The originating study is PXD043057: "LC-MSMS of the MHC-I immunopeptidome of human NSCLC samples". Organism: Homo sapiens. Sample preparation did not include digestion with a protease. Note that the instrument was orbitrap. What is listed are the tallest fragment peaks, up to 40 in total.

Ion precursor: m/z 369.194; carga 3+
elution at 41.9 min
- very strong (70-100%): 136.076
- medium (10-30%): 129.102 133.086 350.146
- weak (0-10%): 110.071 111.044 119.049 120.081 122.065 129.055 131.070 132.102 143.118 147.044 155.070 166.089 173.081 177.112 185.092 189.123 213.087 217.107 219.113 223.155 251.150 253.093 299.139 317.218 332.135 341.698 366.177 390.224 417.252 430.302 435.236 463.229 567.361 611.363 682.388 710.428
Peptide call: YYPDHIKGL
Reliability: 99%
Molecular formula: C53H76N12O14
Theoretical neutral mass: 1104.5604 Da
Cleavages seen: 7 of 8
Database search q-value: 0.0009
From protein: Protein O-mannosyl-transferase TMTC3 (TMTC3, Q6ZXV5)
Residues: 732-740
Protein's organism: Homo sapiens
Precursor neutral mass: 1104.560 Da
Peak annotations: immonium H 110.071, y1 132.102, immonium Y 136.076, internal PD-CO 185.092, y2 189.123, internal PD 213.087, internal HI-CO 223.155, internal HI 251.150, internal DH 253.093, a2 299.139, y3 317.218, y6++ 341.698, internal PDH 350.146, internal DHI 366.177, y7++ 390.224, y4 430.302, internal PDHI 463.229, y5 567.361, y6 682.388